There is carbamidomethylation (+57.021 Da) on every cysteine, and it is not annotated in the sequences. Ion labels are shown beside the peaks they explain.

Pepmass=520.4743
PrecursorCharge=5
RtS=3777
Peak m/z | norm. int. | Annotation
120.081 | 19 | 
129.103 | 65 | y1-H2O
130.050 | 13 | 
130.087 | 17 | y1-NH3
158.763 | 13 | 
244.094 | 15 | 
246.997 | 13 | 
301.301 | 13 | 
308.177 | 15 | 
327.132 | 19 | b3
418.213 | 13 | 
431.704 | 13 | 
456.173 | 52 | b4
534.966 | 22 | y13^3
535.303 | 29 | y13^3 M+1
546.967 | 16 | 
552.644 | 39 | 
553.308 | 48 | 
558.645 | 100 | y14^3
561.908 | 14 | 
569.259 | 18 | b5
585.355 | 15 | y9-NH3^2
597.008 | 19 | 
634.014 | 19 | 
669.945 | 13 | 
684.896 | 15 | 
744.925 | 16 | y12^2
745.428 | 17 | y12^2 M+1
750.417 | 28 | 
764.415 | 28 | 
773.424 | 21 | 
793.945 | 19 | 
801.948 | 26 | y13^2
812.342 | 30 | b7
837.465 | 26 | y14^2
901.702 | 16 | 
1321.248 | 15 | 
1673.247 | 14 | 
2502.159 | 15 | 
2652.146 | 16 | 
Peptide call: DPNEINEIANTNSRQNIRKMIK - strong, 90%
Modifications: none
Calculated monoisotopic mass: 2597.3344 Da
Backbone bonds with an ion: 7 of 21
Taxon: Trichoplusia ni
Observed mass: 2597.335 Da
Order taken from the database: D1-N3, N6-E7, T11-K22

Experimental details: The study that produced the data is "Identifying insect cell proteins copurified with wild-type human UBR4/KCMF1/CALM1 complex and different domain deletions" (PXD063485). The material is from Trichoplusia ni. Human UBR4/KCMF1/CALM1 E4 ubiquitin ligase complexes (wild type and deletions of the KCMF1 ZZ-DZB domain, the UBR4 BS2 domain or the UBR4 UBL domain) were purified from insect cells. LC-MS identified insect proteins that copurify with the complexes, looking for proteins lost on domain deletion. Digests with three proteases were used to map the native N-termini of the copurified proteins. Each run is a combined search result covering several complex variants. Experimental condition: strain: High Five cells; material: purified recombinant human UBR4/KCMF1/CALM1 complex with copurified insect proteins; extract: HisTrap affinity and size-exclusion purification. The digestion used Asp-N. Instrument: Orbitrap Exploris 480 (fragmentation by HCD).